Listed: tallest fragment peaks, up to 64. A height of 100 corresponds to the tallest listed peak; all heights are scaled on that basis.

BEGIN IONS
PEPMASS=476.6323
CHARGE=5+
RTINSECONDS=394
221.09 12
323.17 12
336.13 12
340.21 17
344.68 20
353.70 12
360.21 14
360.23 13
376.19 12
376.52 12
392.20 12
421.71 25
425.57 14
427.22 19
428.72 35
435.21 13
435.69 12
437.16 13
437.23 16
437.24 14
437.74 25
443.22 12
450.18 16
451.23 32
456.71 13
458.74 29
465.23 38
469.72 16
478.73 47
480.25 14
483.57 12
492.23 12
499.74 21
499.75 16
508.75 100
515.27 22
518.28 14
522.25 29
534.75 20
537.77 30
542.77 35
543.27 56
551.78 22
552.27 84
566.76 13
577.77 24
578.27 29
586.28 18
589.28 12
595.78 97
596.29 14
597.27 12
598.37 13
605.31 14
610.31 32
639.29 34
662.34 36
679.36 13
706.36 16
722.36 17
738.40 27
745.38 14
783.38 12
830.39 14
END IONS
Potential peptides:
1. KPRNQGGYGGSSSSSSYGSGRRF 90%
PTMs: none; Chemical formula: C98H151N35O35; Theoretical neutral mass: 2378.1112 Da; Explained intensity: 46%; Bonds covered: 9 of 22; Source protein: Heterogeneous nuclear ribonucleoprotein A1 (Hnrnpa1, P49312); Location: 298-320; Taxon: Mus musculus; Observed mass: 2378.125 Da
Peaks accounted for:
679.36  y6
421.71  y7++
465.23  y8++
508.75  y9++
552.27  y10++
595.78  y11++
639.29  y12++
738.40  b7
451.23  b8++
551.78  b11++
518.28  y4-NH3
605.31  y5-NH3
662.34  y6-NH3
456.71  y8-NH3++
499.74  b10-NH3++
542.77  b11-H2O++
543.27  b11-NH3++
586.28  b12-H2O++
221.09  internal-GY

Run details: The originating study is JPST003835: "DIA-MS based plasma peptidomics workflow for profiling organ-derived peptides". The sample was prepared from Mus musculus. Experimental condition: material: kidney; extract: endogenous peptide extract. Which protease was used? None; the peptides were measured undigested. Spectra were acquired on timsTOF HT.